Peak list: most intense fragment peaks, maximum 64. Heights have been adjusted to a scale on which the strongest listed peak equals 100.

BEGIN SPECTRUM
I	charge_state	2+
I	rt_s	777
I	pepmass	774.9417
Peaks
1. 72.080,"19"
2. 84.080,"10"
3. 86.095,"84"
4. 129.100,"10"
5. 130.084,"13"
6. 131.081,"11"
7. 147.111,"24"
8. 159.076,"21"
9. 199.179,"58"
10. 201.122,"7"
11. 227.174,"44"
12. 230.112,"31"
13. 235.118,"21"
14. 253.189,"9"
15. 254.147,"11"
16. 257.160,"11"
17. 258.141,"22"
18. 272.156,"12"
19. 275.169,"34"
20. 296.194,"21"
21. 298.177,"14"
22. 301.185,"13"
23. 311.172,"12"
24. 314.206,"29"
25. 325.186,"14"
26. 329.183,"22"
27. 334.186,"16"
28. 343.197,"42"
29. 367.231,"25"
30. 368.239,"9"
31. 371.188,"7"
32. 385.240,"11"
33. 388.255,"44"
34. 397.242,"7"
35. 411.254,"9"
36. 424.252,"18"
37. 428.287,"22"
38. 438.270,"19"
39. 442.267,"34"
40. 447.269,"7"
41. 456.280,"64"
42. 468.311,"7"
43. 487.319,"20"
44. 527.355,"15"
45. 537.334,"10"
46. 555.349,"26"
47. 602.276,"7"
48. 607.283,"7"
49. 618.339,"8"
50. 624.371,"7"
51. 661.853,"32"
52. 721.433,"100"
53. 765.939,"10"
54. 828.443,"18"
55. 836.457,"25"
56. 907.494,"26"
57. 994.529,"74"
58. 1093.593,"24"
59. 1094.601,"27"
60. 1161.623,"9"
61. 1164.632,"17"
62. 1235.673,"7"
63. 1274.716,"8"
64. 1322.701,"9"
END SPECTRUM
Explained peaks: y1 at 147.111; y2 at 275.169; y3 at 388.255; y4 at 487.319; y5 at 624.371; y6 at 721.433; y7 at 836.457; y8 at 907.494; y9 at 994.529; y10 at 1093.593; y11 at 1164.632; y12 at 1235.673; y12^2+ at 618.339; y13 at 1322.701; y13^2+ at 661.853; b2 at 227.174; b3 at 314.206; b4 at 385.240; b5 at 456.280; b6 at 555.349; b9 at 828.443; b12 at 1161.623; b13 at 1274.716; y1-NH3 at 130.084; y2-H2O at 257.160; y2-NH3 at 258.141; b3-H2O at 296.194; b4-H2O at 367.231; b5-H2O at 438.270; b6-H2O at 537.334; a2 at 199.179; a5 at 428.287; a6 at 527.355; precursor-H2O^2+ at 765.939; internal-SA-CO at 131.081; internal-SA at 159.076; internal-LS at 201.122; internal-SAA at 230.112; internal-PH at 235.118; internal-SAAV at 329.183; internal-PHV at 334.186; internal-LSAA at 343.197; internal-PHVI at 447.269; Imm-V at 72.080; Imm-K-NH3 at 84.080; Imm-L/I at 86.095; y10 M+1 at 1094.601
Putative peptide: LLSAAVSADPHVIQK, high, 99%
Modified residues: none; Molecular formula: C69H117N19O21; Calculated mass: 1547.8671 Da; Intensity explained: 86%; Backbone bonds with an ion: 13 of 14; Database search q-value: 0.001; Cleavage: one end was not made by the enzyme; Residues the ladder does not order: none

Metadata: Biological source: Sus scrofa domesticus. Conditions of this sample: strain: Large White x Landrace crossbred sows; time: day 6 after onset of estrus or insemination; method: Agilent 6550 Q-TOF, reversed-phase C18, positive ESI, auto MS/MS. Peptides were produced with trypsin as the protease. Ions fragmented via CID.